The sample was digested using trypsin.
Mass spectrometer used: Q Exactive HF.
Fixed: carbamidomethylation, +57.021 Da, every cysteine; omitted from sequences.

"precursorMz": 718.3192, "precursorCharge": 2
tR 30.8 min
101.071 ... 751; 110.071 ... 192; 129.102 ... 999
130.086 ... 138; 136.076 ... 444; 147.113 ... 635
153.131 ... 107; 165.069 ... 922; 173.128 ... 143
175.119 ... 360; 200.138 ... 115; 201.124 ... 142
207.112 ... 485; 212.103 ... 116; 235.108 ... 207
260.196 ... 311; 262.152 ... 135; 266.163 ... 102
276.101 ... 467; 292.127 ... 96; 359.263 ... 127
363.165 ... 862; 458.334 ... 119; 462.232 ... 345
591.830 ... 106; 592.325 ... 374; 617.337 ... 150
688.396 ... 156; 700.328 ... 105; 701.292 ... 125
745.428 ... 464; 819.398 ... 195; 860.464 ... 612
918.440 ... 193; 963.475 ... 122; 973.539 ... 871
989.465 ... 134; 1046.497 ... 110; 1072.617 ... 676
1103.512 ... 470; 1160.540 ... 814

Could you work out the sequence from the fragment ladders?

In neutral form, the 2+ precursor at m/z 718.3192 has a mass of 1434.624 Da.

y series, read from the C-terminus, starting from water plus a proton (19.018):
y1 147.113: +128.095 = K
y2 260.196: +113.083 = L/I
y3 359.263: +99.067 = V
y4 458.334: +99.071 = V
y6 688.396: +230.062 = a mass that would fit D + D
y8 918.440: +230.044 = a mass that would fit D + D
y9 989.465: +71.025 = A
y10 1046.497: +57.032 = G
y11 1103.512: +57.015 = G
y12 1160.540: +57.028 = G
Delta mass, final y ion to intact peptide (MH+): 275.09 = perhaps M(+15.99) + Q (order unknown)

So far the sequence reads <gap 275.09>GGGA<gap 230.044><gap 230.062>VVLK, with masses in place of the unread parts. Each L may be isoleucine.

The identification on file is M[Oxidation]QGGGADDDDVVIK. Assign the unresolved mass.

275.09 = M[Oxidation]Q (calculated 275.094)
230.044 = DD (calculated 230.054)
230.062 = DD (calculated 230.054)
Calculated mass 1434.630 Da; observed 1434.624 Da.

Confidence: near certain, 99%
Peaks accounted for:
m/z 101.071: imm. Q
m/z 129.102: y1-H2O+
m/z 130.086: y1-NH3+
m/z 147.113: y1+
m/z 212.103: b2-CH4SO+
m/z 260.196: y2+
m/z 276.101: b2+
m/z 359.263: y3+
m/z 458.334: y4+
m/z 688.396: y6+
m/z 918.440: y8+
m/z 989.465: y9+
m/z 1046.497: y10+
m/z 1103.512: y11+
m/z 1160.540: y12+